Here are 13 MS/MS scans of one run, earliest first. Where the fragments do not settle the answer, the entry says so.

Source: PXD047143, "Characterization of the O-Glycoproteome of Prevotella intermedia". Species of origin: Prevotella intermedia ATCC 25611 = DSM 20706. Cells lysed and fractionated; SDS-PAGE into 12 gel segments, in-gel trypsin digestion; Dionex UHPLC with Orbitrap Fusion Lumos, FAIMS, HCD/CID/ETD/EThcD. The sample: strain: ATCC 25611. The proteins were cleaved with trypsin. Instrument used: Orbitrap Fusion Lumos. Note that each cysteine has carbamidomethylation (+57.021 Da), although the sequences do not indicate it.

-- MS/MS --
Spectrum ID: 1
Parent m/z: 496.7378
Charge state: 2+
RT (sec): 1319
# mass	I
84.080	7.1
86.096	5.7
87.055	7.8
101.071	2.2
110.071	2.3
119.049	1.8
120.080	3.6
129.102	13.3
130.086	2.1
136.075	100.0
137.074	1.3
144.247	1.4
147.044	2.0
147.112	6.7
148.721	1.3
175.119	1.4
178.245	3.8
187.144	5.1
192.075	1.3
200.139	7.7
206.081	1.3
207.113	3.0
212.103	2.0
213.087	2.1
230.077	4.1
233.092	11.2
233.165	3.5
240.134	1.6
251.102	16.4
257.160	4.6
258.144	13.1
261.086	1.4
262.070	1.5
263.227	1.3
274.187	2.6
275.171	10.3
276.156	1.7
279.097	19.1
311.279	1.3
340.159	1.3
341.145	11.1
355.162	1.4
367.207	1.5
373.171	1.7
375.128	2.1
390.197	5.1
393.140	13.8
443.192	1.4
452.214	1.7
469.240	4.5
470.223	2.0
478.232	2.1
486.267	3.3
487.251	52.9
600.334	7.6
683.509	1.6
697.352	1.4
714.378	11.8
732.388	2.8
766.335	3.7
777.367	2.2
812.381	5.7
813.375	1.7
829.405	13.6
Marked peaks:
  147.11 y1 +K
  275.17 y2 +Q
  390.20 y3 +N(deam)
  487.25 y4 +P
  600.33 y5 +L
  714.38 y6 +N
  829.41 y7 +D
  279.10 b2 +YD
  393.14 b3 +N
  129.10 y1-H2O
  130.09 y1-NH3
  257.16 y2-H2O
  258.14 y2-NH3
  373.17 y3-NH3
  469.24 y4-H2O
  470.22 y4-NH3
  697.35 y6-NH3
  812.38 y7-NH3
  261.09 b2-H2O
  375.13 b3-H2O
  251.10 a2
  213.09 int PN(deam)
  230.08 int DN
  341.15 int PN(deam)Q
  84.08 imm K-NH3
  86.10 imm L/I
  87.06 imm N
  101.07 imm Q
  136.08 imm Y
Top candidate: YDNLPN(deam)QK
Confidence: fairly confident
Share of listed intensity explained: 80% | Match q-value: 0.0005 | Residues whose order the peaks leave open: none

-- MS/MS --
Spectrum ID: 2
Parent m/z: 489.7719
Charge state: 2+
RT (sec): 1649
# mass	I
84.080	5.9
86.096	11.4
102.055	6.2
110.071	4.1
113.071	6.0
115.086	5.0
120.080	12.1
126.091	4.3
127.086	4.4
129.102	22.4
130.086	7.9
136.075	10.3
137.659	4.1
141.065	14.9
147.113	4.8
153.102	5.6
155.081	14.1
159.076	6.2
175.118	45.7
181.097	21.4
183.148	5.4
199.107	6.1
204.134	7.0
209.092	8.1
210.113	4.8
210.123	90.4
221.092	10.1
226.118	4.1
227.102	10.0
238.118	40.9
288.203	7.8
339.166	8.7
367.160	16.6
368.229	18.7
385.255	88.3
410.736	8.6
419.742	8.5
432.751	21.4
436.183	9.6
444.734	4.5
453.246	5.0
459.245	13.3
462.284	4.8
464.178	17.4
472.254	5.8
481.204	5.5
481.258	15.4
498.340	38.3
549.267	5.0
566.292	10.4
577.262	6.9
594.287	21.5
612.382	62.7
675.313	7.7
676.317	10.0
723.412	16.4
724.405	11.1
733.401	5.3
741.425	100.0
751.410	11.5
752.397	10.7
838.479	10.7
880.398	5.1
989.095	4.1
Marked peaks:
  175.12 y1 +R
  288.20 y2 +I
  385.26 y3 +P
  498.34 y4 +L
  612.38 y5 +N
  741.43 y6 +E
  838.48 y7 +P
  419.74 y7++
  141.07 b2 +GT(-h2o)
  238.12 b3 +P
  367.16 b4 +E
  481.20 b5 +N
  594.29 b6 +L
  368.23 y3-NH3
  723.41 y6-H2O
  724.41 y6-NH3
  410.74 y7-H2O++
  464.18 b5-NH3
  577.26 b6-NH3
  113.07 a2
  210.12 a3
  339.17 a4
  566.29 a6
  481.26 precursor-NH3++
  153.10 int T(-h2o)P-CO
  181.10 int T(-h2o)P
  199.11 int PE-CO
  209.09 int PE-H2O
  227.10 int PE
  86.10 imm L/I
  102.06 imm E
Top candidate: GT(-h2o)PENLPIR
Confidence: fairly confident
Share of listed intensity explained: 74% | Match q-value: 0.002 | Residues whose order the peaks leave open: G1-T2

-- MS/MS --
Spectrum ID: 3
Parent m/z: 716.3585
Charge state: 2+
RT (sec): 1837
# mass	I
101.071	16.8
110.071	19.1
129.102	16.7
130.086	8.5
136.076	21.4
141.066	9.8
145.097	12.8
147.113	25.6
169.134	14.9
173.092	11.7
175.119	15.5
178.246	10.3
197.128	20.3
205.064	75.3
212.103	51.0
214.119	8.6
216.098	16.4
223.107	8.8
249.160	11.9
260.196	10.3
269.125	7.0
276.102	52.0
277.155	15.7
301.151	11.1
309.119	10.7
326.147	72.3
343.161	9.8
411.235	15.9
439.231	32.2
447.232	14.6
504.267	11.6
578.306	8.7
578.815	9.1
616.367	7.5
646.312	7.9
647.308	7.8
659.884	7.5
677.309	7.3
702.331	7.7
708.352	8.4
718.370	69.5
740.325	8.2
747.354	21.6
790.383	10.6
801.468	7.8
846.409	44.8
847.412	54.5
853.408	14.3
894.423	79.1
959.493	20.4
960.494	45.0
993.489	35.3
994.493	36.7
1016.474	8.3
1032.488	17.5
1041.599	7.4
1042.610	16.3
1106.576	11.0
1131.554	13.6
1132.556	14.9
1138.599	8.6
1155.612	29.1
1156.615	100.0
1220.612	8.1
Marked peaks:
  175.12 y1 +R
  646.31 y5
  747.35 y6 +T
  894.42 y7 +F
  993.49 y8 +V
  1106.58 y9 +L
  1220.61 y10 +N
  212.10 b2 +(+26)-AN
  326.15 b3 +N
  439.23 b4 +L
  309.12 b3-NH3
  411.24 a4
  110.07 imm H
  136.08 imm Y
  994.49 y8 iso1
Top candidate: (+26)-ANNLVFTYNHGR
Confidence: leaning

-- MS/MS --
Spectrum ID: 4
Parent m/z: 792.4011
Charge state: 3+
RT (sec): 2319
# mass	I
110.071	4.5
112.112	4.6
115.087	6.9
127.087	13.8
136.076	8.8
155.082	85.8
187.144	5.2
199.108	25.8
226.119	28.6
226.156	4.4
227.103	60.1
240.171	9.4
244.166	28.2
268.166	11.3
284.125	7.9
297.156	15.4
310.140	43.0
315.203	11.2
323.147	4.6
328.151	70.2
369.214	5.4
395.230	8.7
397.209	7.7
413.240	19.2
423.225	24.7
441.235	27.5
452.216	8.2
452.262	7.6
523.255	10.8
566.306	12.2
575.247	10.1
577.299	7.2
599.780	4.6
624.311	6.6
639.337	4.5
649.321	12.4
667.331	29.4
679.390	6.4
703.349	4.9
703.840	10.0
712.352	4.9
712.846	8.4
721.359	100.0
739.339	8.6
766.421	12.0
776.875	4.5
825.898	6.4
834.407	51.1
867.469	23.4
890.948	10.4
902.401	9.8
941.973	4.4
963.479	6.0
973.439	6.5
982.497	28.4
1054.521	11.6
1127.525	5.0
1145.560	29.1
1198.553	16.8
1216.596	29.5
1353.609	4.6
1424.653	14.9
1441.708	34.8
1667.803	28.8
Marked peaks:
  244.17 y2 +PK
  315.20 y3 +A
  452.26 y4 +H
  566.31 y5 +N
  679.39 y6 +I
  766.42 y7 +S
  867.47 y8 +T
  982.50 y9 +D
  1145.56 y10 +Y
  1216.60 y11 +A
  1441.71 y13 +PQ
  721.36 y13++
  1667.80 y15 +PE
  834.41 y15++
  890.95 y16++ +L
  1054.52 y19++ +PET
  703.35 y19+++
  155.08 b2 +(+26)-AG
  268.17 b3 +I
  226.16 y2-H2O
  712.35 y13-H2O++
  712.85 y13-NH3++
  776.88 y14-H2O++
  825.90 y15-NH3++
  577.30 b6-H2O
  127.09 a2
  240.17 a3
  199.11 int PE-CO
  226.12 int PQ
  227.10 int PE
  297.16 int PQA
  310.14 int PET-H2O
  323.15 int NHA
  328.15 int PET
  397.21 int GIPE
  441.24 int IPET
  452.22 int PEPQ
  523.26 int PEPQA
  575.25 int PQAYD
  667.33 int PETLPE
  110.07 imm H
  136.08 imm Y
Top candidate: (+26)-AGIPETLPEPQAYDTSINHAPK
Confidence: fairly confident
Share of listed intensity explained: 83% | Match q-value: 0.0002 | Protein: Urocanate hydratase (hutU, A0A2A6EE48) | Residues whose order the peaks leave open: A1-G2, P4-T6, P8-E9, P10-Q11, P21-K22

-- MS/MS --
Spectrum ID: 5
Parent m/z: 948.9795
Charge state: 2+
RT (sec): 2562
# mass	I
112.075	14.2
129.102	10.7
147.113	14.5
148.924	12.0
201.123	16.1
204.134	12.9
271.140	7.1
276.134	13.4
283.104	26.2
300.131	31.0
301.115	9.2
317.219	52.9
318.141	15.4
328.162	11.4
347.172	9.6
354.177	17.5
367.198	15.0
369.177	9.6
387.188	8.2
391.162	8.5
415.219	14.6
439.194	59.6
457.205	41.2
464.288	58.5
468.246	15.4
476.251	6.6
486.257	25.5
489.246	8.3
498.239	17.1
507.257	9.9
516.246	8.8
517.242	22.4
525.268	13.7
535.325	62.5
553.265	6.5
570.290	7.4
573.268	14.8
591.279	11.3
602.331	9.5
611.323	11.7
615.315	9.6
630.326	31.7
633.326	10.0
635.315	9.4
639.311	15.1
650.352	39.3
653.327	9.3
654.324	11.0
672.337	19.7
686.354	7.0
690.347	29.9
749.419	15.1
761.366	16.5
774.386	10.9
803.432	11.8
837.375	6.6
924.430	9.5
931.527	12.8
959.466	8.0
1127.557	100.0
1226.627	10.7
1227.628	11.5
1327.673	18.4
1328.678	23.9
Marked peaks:
  147.11 y1 +K
  204.13 y2 +G
  367.20 y3 +Y
  498.24 y4 +M
  611.32 y5 +I
  774.39 y6 +Y
  959.47 y8 +GQ
  1127.56 y10 +PA
  1226.63 y11 +V
  1327.67 y12 +T
  301.12 b3 +EGN
  457.21 b4 +K(fo)
  570.29 b5 +I
  129.10 y1-H2O
  283.10 b3-H2O
  439.19 b4-H2O
  553.27 b5-NH3
  653.33 b6-H2O
  635.32 b12-NH3++
  328.16 int GNK(fo)
  354.18 int PAGQ
  517.24 int PAGQY
  630.33 int PAGQYI
  1227.63 y11 iso1
  1328.68 y12 iso1
Top candidate: EGNK(fo)ITVPAGQYIMYGK
Confidence: fairly confident
Share of listed intensity explained: 44% | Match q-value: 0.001 | Residues whose order the peaks leave open: E1-N3, P8-A9, G10-Q11

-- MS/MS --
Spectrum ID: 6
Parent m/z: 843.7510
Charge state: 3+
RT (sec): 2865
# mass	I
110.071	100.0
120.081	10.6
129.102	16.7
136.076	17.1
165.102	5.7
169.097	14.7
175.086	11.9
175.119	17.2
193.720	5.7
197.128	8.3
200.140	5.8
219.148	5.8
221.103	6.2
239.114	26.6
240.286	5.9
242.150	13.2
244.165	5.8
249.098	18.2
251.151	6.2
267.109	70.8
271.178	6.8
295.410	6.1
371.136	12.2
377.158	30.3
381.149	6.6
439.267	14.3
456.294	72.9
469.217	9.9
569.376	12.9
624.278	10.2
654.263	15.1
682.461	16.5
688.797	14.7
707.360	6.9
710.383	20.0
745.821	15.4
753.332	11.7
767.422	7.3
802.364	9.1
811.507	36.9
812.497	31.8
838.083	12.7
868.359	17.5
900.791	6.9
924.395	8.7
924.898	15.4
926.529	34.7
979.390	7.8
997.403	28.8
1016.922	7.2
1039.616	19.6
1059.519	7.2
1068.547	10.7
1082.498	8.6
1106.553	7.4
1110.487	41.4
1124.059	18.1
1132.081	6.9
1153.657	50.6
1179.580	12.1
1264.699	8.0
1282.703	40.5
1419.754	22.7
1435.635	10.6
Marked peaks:
  175.12 y1 +R
  456.29 y4 +PAI
  569.38 y5 +I
  682.46 y6 +L
  811.51 y7 +E
  926.53 y8 +D
  1039.62 y9 +L
  1153.66 y10 +N
  1282.70 y11 +E
  1419.75 y12 +H
  710.38 y12++
  1132.08 y19++
  267.11 b2 +HE
  654.26 b5 +QGW(ox)
  753.33 b6 +V
  868.36 b7 +D
  997.40 b8 +E
  1110.49 b9 +L
  624.28 b10++ +H
  688.80 b11++ +E
  745.82 b12++ +N
  802.36 b13++ +L
  924.40 b15++ +DE
  271.18 y2-NH3
  439.27 y4-NH3
  1264.70 y11-H2O
  249.10 b2-H2O
  377.16 b3-H2O
  979.39 b8-H2O
  239.11 a2
  1082.50 a9
  838.08 precursor-NH3+++
  169.10 int PA
  251.15 int LH
  381.15 int HEN
  110.07 imm H
  924.90 b15++ iso1
Top candidate: HEQGW(ox)VDELHENLDELIPAIR
Confidence: leaning

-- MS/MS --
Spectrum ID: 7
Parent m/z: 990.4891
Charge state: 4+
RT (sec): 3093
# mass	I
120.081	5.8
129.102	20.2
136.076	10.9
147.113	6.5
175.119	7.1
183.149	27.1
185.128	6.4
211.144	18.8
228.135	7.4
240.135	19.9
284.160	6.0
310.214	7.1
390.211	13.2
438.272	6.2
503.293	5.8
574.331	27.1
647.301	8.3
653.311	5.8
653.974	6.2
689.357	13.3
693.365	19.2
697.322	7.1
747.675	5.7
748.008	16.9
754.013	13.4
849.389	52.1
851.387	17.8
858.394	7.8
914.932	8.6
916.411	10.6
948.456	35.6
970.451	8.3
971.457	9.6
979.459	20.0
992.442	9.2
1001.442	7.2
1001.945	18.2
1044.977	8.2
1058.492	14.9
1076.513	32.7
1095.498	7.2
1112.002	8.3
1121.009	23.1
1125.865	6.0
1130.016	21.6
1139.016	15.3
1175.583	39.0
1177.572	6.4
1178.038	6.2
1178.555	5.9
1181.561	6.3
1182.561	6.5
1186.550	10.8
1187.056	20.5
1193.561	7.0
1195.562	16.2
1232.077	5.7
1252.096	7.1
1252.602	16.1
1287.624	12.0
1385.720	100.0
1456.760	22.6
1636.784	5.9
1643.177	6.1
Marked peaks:
  175.12 y1 +R
  390.21 y4 +SGA
  503.29 y5 +I
  574.33 y6 +A
  689.36 y7 +D
  849.39 y8 +C
  948.46 y9 +V
  1076.51 y10 +Q
  1175.58 y11 +V
  1385.72 y13 +PI
  693.37 y13++
  1456.76 y14 +A
  858.39 b15++
  914.93 b16++ +I
  979.46 b17++ +E
  653.31 b17+++
  1044.98 b18++ +M
  1095.50 b19++ +T
  1139.02 b20++ +S
  1195.56 b21++ +L
  1252.10 b22++ +I
  1287.62 b23++ +A
  240.14 b2-H2O
  970.45 b17-H2O++
  1130.02 b20-H2O++
  1186.55 b21-H2O++
  1187.06 b21-NH3++
  183.15 int PI-CO
  185.13 int AI
  211.14 int PI
  228.14 int VQ
  310.21 int PIV
  438.27 int PIVQ
  1252.60 b22++ iso1
Top candidate: EKPEICNAIAAHHDEIEMTSLIAPIVQVCDAISGAR
Confidence: confident
Share of listed intensity explained: 69% | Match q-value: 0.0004 | Protein: Ribonuclease Y (rny, A0A2M8TSH2) | Residues whose order the peaks leave open: E1-E15, P24-I25, S33-A35

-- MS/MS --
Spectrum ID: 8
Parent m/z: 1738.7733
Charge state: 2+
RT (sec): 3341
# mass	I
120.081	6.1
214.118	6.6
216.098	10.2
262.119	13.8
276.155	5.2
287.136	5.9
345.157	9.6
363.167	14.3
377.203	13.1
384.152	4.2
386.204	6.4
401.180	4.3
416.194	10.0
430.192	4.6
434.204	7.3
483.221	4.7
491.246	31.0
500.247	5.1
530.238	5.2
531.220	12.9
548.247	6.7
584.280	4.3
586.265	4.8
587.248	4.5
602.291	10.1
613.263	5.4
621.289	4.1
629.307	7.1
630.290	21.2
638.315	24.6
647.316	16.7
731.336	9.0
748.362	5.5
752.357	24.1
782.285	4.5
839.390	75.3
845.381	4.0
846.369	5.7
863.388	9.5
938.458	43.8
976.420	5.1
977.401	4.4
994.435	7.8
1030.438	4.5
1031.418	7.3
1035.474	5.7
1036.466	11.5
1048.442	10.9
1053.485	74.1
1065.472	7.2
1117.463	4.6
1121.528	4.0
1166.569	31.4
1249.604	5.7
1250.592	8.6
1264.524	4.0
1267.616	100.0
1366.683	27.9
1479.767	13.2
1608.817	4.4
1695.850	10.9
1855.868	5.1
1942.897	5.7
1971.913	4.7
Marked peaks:
  276.16 y2 +EK
  377.20 y3 +T
  491.25 y4 +N
  638.32 y5 +F
  752.36 y6 +N
  839.39 y7 +S
  938.46 y8 +V
  1053.49 y9 +D
  1166.57 y10 +L
  1267.62 y11 +T
  1366.68 y12 +V
  1479.77 y13 +L
  1608.82 y14 +E
  1695.85 y15 +S
  1855.87 y16 +C
  1942.90 y17 +S
  262.12 b2 +FN
  363.17 b3 +T
  434.20 b4 +A
  548.25 b5 +N
  647.32 b6 +V
  748.36 b7 +T
  863.39 b8 +D
  994.44 b9 +M
  1065.47 b10 +A
  621.29 y5-NH3
  1035.47 y9-H2O
  1036.47 y9-NH3
  1249.60 y11-H2O
  1250.59 y11-NH3
  345.16 b3-H2O
  416.19 b4-H2O
  530.24 b5-H2O
  531.22 b5-NH3
  629.31 b6-H2O
  630.29 b6-NH3
  731.34 b7-NH3
  845.38 b8-H2O
  846.37 b8-NH3
  976.42 b9-H2O
  977.40 b9-NH3
  1048.44 b10-NH3
  214.12 int NV
  216.10 int NT
  287.14 int NTA
  386.20 int TANV
  401.18 int NTAN
  430.19 int NVTD
  120.08 imm F
Top candidate: FNTANVTDMASM(ox)FSSCSELVTLDVSNFNTEK picked at isotope +1
Confidence: confident
Share of listed intensity explained: 91% | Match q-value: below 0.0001 | Residues whose order the peaks leave open: F1-N2, S11-S14, E30-K31

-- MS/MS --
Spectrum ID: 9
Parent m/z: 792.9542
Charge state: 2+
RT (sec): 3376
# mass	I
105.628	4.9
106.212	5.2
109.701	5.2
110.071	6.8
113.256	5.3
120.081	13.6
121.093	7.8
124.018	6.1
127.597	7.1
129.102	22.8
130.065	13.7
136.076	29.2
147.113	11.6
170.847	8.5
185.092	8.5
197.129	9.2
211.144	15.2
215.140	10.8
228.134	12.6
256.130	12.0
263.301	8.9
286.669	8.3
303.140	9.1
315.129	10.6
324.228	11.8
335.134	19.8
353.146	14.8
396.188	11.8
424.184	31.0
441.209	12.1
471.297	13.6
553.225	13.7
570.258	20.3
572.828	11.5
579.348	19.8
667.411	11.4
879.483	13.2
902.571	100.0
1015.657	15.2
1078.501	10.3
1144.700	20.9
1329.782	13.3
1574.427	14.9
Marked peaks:
  147.11 y1 +K
  579.35 y5
  902.57 y8 +PII
  1015.66 y9 +I
  1144.70 y10 +E
  1329.78 y12 +NA
  256.13 b2 +(+26)-QT
  441.21 b4 +NA
  570.26 b5 +E
  129.10 y1-H2O
  353.15 b3-NH3
  424.18 b4-NH3
  553.23 b5-NH3
  228.13 a2
  197.13 int LT-H2O
  211.14 int IP
  215.14 int LT
  315.13 int NAE
  324.23 int IPI
  471.30 int PIIF
  120.08 imm F
Top candidate: (+26)-QTNAEIPIIFLTAK
Confidence: doubtful

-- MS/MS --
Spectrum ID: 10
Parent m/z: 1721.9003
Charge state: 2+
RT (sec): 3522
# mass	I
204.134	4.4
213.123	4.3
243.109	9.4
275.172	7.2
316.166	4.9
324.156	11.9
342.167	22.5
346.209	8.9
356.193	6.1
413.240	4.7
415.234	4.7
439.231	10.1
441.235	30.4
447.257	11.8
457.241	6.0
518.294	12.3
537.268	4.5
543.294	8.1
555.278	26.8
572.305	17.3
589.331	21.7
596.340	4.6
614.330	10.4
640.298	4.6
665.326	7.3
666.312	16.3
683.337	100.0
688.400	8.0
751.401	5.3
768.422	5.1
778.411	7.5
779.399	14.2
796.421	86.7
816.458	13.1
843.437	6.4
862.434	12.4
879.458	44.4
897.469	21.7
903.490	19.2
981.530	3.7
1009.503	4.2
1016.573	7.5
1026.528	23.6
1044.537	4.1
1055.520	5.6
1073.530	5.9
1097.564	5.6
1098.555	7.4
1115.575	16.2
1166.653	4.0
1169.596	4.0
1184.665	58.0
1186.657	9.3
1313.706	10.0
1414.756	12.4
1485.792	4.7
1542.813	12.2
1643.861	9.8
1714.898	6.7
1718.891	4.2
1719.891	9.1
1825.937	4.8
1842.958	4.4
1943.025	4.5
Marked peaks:
  204.13 y2 +GK
  275.17 y3 +A
  346.21 y4 +A
  447.26 y5 +T
  518.29 y6 +A
  589.33 y7 +A
  688.40 y8 +V
  816.46 y10 +GA
  903.49 y11 +S
  1016.57 y12 +L
  1184.67 y14 +PA
  1313.71 y15 +E
  1414.76 y16 +T
  1485.79 y17 +A
  1542.81 y18 +G
  1643.86 y19 +T
  1714.90 y20 +A
  1842.96 y21 +Q
  213.12 b2 +(+26)-VS
  342.17 b3 +E
  441.24 b4 +V
  555.28 b5 +N
  683.34 b6 +Q
  796.42 b7 +I
  897.47 b8 +T
  1044.54 b9 +F
  1115.58 b10 +A
  572.31 y7-NH3
  1166.65 y14-H2O
  1825.94 y21-NH3
  324.16 b3-H2O
  537.27 b5-H2O
  665.33 b6-H2O
  666.31 b6-NH3
  778.41 b7-H2O
  779.40 b7-NH3
  879.46 b8-H2O
  1026.53 b9-H2O
  1097.56 b10-H2O
  1098.56 b10-NH3
  1169.60 b11-NH3
  413.24 a4
  768.42 a7
  243.11 int NQ
  316.17 int PAF
  356.19 int NQI
  415.23 int PAFV
  457.24 int NQIT
  543.29 int PAFVQ
  614.33 int PAFVQA
Top candidate: (+26)-VSEVNQITFAAPAFVQATGATEPALSGAVAATAAGK
Confidence: fairly confident
Share of listed intensity explained: 90% | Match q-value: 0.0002 | Residues whose order the peaks leave open: V1-S2, A11-V15, P23-A24, G27-A28, G35-K36

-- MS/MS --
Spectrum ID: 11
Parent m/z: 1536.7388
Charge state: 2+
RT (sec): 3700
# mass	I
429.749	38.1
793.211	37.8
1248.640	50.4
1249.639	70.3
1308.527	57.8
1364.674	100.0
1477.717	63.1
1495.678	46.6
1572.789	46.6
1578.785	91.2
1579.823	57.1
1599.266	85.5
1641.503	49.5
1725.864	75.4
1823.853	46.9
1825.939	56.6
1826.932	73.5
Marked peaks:
  1249.64 y12
  1364.67 y13 +D
  1578.79 y15 +TI
  1725.86 y16 +F
  1826.93 y17 +T
  1823.85 b16
Top candidate: GNNFEVLEDDITFTIDGNTVVLN(deam)GTVM(ox)K
Confidence: tentative
Other candidates: GNNFEVLEDDITFTIDGN(deam)TVVLNGTVM(ox)K, doubtful

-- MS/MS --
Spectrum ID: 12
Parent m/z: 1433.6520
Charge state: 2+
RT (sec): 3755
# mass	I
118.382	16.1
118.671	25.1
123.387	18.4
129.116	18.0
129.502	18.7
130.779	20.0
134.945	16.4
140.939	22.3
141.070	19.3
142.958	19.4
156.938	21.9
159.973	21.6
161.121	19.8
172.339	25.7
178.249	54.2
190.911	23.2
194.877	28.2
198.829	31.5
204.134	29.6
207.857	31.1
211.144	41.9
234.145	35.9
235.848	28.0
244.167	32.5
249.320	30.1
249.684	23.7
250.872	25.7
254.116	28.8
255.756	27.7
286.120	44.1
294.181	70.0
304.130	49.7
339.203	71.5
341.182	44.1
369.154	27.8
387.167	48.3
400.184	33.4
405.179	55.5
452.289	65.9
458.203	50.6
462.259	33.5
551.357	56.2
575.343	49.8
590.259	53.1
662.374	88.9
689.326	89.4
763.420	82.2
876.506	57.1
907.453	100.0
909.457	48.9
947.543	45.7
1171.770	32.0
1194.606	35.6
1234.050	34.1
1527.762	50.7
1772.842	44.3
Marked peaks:
  234.15 y2 +SK
  462.26 y4 +DL
  575.34 y5 +L
  662.37 y6 +S
  763.42 y7 +T
  876.51 y8 +L
  947.54 y9 +A
  304.13 b2 +(ac)-FN
  405.18 b3 +T
  590.26 b5 +AN
  689.33 b6 +V
  286.12 b2-H2O
  387.17 b3-H2O
  458.20 b4-H2O
Top candidate: (ac)-FNTANVTNMNGM(ox)FASCTALTSLDLSK
Confidence: doubtful
Other candidates: (ac)-FNTANVTNM(ox)NGMFASCTALTSLDLSK, doubtful

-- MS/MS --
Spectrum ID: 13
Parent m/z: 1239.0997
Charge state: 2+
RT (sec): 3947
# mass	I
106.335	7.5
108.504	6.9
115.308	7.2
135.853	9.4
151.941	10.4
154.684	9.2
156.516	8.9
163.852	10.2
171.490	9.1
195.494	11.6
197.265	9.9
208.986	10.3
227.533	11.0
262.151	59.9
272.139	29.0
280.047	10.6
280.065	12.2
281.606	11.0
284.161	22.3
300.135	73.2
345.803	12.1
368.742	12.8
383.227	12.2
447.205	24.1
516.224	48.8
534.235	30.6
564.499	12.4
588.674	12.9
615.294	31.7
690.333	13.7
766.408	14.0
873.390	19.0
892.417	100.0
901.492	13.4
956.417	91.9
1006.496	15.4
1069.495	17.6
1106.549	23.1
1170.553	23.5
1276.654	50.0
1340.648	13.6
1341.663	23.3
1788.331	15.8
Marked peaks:
  262.15 y2 +SR
  956.42 y8
  1069.50 y9 +I
  1170.55 y10 +T
  1340.65 y12 +GL
  300.14 b2 +(+26)-SW
  447.21 b3 +F
  534.24 b4 +S
  690.33 b6 +VG
  892.42 y8-CH4SO
  1106.55 y10-CH4SO
  1276.65 y12-CH4SO
  516.22 b4-H2O
  615.29 b5-H2O
  873.39 b8-H2O
  272.14 a2
Top candidate: (+26)-SWFSVGNSFVGLTIPYM(ox)TADSR
Confidence: tentative